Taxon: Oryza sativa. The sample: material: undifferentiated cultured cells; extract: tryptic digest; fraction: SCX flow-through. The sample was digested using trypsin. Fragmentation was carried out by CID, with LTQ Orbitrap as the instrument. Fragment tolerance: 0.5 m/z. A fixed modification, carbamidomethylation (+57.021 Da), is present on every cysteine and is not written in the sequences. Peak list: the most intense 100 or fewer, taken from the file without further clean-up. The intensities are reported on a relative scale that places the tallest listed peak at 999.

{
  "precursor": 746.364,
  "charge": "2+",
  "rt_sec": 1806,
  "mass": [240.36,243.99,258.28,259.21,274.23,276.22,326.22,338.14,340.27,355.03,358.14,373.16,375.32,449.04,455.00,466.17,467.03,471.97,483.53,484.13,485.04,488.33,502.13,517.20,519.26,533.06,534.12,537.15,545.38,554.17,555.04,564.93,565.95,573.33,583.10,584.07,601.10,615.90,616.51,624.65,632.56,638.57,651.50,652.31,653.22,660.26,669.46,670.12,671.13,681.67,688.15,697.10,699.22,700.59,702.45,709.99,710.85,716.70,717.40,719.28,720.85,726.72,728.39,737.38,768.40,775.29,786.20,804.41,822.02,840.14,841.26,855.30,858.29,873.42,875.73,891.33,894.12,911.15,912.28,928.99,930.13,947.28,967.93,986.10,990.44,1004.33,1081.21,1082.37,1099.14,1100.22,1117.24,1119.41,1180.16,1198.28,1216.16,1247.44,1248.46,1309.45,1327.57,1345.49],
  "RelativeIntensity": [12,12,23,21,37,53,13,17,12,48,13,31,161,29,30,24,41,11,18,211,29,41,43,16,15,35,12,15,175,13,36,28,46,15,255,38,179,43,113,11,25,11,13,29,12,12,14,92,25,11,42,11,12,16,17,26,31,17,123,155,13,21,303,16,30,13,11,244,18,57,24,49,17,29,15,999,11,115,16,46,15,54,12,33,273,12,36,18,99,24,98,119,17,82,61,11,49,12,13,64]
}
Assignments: 276.22 [y2], 375.32 [y3], 488.33 [y4], 545.38 [y5], 717.40 [y7], 804.41 [y8], 891.33 [y9], 990.44 [y10], 1119.41 [y11], 1248.46 [y12], 373.16 [b3], 502.13 [b4], 601.10 [b5], 688.15 [b6], 947.28 [b9], 1117.24 [b11], 873.42 [y9-H2O], 355.03 [b3-H2O], 484.13 [b4-H2O], 583.10 [b5-H2O], 670.12 [b6-H2O], 1198.28 [b12-H2O]
Best hit: ENEEVSSTAGLVEK
Certainty: almost certain
Mods: none
Formula: C61H102N16O27
Share of listed intensity explained: 58%
Cleavages seen: 10 of 13
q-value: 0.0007
Species: Oryza sativa
Precursor neutral mass: 1490.713 Da
Order not fixed by the main ion series: E1-N2, T8-A9, E13-K14